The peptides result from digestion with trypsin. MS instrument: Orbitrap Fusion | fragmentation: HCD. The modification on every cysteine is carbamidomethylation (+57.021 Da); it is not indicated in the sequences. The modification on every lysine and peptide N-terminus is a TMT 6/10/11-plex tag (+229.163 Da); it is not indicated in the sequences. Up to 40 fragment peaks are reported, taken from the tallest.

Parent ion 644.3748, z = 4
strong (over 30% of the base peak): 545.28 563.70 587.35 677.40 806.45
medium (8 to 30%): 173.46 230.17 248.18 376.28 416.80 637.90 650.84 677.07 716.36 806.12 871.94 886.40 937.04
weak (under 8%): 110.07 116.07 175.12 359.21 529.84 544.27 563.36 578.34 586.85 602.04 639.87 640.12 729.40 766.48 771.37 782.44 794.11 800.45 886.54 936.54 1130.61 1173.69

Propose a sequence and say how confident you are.
EADPEDGKPVMDKVK
Conf.: secure, 99%

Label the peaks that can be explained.
230.17: cleaved tag, 359.21: b1, 376.28: y1, 416.80: y3++, 545.28: b3, 563.70: y9+++, 602.04: y10+++, 637.90: y7++, 639.87: precursor-H2O++++, 640.12: precursor-NH3++++, 650.84: b8++, 677.40: y12+++, 771.37: b5, 800.45: internal PVMDK, 871.94: b12++, 886.40: b6

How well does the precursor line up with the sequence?
Theory gives m/z 644.3709; the error is then +6.0 ppm.

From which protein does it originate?
Calpastatin (CAST, P20810), residues 445 to 459.

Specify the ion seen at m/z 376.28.
m/z 376.28 is identified as y1, representing the last residue (K), charge 1+.

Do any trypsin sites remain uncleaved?
Cleavage did not occur after K13; the total is 1.